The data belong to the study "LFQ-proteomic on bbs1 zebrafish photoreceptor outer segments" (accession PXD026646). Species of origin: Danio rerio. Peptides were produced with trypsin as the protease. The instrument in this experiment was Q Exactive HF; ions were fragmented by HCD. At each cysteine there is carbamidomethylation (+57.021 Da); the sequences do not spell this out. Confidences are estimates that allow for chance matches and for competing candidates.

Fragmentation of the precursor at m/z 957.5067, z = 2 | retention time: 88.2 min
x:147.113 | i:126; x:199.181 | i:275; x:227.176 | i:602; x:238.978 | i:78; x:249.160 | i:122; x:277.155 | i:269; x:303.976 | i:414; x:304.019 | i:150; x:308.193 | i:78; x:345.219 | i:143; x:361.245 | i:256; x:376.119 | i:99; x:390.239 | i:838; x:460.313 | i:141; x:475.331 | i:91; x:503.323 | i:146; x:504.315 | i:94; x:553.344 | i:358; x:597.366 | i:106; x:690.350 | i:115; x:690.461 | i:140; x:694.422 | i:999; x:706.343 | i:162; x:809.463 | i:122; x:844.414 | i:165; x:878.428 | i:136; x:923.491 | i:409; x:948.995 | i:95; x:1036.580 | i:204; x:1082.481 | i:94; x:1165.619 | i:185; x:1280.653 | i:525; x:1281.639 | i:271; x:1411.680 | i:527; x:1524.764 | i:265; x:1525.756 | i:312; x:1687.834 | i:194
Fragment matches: y(1) +K (147.113); y(3) +TI (361.245); y(4) +V (460.313); y(5) +H (597.366); y(6) +P (694.422); y(7) +D (809.463); y(8) +N (923.491); y(9) +I (1036.580); y(10) +E (1165.619); y(11) +D (1280.653); y(12) +M (1411.680); y(12)²⁺ (706.343); y(13) +L (1524.764); y(14) +Y (1687.834); y(14)²⁺ (844.414); b(2) +IL (227.176); b(3) +Y (390.239); b(4) +L (503.323); b(7) +MDE (878.428); a(2) (199.181); a(4) (475.331); prec-NH3²⁺ (948.995); int(LY-CO) (249.160); int(LY) (277.155); int(MDE) (376.119); y(13) iso1 (1525.756)
Rank 1: ILYLMDEINDPHVTIK (secure, 99%)
Theoretical neutral mass: 1912.9968 Da; Precursor error: +1.1 ppm; Explained intensity: 79%; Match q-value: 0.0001; Source protein: Cytochrome c oxidase subunit 2 (mt-co2, Q9MIY7); Taxon: Danio rerio; Stretches of unproven order: T14-I15